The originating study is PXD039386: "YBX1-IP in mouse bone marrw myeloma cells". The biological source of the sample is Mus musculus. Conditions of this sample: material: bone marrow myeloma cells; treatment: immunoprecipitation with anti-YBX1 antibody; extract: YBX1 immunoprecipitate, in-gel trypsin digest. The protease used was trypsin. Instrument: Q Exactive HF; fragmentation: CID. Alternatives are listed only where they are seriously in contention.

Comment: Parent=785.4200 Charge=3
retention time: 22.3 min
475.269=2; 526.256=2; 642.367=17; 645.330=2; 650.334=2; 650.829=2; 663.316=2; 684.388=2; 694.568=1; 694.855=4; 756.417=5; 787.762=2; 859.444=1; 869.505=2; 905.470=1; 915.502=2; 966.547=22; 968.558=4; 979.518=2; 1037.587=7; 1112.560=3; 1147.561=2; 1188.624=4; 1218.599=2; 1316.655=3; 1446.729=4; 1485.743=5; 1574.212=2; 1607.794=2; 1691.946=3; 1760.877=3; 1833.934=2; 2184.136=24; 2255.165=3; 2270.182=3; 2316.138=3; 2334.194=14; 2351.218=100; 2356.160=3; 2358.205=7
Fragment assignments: 642.367 (y5), 756.417 (y6 +N), 869.505 (y7 +L), 966.547 (y8 +P), 1037.587 (y9 +A), 1691.946 (y15), 979.518 (y17(2+) +EH), 2184.136 (y19 +PE), 2255.165 (y20 +A), 526.256 (b5), 663.316 (b6 +H), 1188.624 (b11), 694.855 (b13(2+) +EA), 1485.743 (b14 +P), 905.470 (b17(2+) +LNP), 475.269 (y8-NH3(2+)), 650.334 (b12-H2O(2+)), 650.829 (b12-H2O(2+) M+1)
Peptide candidates: {"VAPEEHPTLLTEAPLNPK[+57.0215]ANR": "70%", "anything else": "30%"}
Observed mass: 2353.238 Da